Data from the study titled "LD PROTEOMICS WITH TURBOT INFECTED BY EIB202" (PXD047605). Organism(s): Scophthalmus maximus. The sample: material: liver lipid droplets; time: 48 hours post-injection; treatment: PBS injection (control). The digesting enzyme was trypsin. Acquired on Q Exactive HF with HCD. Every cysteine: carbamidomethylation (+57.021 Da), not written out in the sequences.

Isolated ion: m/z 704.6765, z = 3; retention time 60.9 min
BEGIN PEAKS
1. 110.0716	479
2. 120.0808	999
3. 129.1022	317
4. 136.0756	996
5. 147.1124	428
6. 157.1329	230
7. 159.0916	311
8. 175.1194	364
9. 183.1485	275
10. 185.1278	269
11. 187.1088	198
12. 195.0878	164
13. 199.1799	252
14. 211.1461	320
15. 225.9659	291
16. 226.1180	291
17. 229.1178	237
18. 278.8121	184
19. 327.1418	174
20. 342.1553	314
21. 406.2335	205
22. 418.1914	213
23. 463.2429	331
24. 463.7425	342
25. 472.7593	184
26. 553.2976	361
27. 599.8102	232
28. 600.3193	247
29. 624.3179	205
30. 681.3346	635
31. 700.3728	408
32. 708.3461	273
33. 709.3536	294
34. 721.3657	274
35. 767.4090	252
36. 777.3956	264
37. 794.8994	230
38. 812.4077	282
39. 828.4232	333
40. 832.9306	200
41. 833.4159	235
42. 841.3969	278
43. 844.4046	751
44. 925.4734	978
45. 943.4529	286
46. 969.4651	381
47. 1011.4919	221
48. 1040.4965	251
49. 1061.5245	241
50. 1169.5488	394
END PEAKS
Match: GHFPLEYVEDPQFFTASK 99%
Calculated mass: 2111.0000 Da; Error: +3.6 ppm; Intensity explained: 58%; Bonds covered: 12 of 17; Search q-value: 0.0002; Stretches of unproven order: G1-H2, P4-E6, T15-S17
Fragment assignments:
BEGIN PEAKS
1. 110.0716	479 "imm H"
2. 120.0808	999 "imm F"
3. 129.1022	317 "y1-H2O"
4. 136.0756	996 "imm Y"
5. 147.1124	428 "y1"
6. 157.1329	230 "n/a"
7. 159.0916	311 "n/a"
8. 175.1194	364 "n/a"
9. 183.1485	275 "int(PL-CO)"
10. 185.1278	269 "n/a"
11. 187.1088	198 "n/a"
12. 195.0878	164 "b2"
13. 199.1799	252 "n/a"
14. 211.1461	320 "int(PL)"
15. 225.9659	291 "n/a"
16. 226.1180	291 "int(PQ)"
17. 229.1178	237 "int(VE)"
18. 278.8121	184 "n/a"
19. 327.1418	174 "n/a"
20. 342.1553	314 "b3"
21. 406.2335	205 "y4"
22. 418.1914	213 "n/a"
23. 463.2429	331 "y8^2+"
24. 463.7425	342 "y8^2+ isotope"
25. 472.7593	184 "n/a"
26. 553.2976	361 "y5"
27. 599.8102	232 "n/a"
28. 600.3193	247 "n/a"
29. 624.3179	205 "n/a"
30. 681.3346	635 "b6"
31. 700.3728	408 "y6"
32. 708.3461	273 "n/a"
33. 709.3536	294 "n/a"
34. 721.3657	274 "n/a"
35. 767.4090	252 "n/a"
36. 777.3956	264 "n/a"
37. 794.8994	230 "n/a"
38. 812.4077	282 "n/a"
39. 828.4232	333 "y7"
40. 832.9306	200 "n/a"
41. 833.4159	235 "n/a"
42. 841.3969	278 "n/a"
43. 844.4046	751 "b7"
44. 925.4734	978 "y8"
45. 943.4529	286 "n/a"
46. 969.4651	381 "n/a"
47. 1011.4919	221 "n/a"
48. 1040.4965	251 "y9"
49. 1061.5245	241 "n/a"
50. 1169.5488	394 "y10"
END PEAKS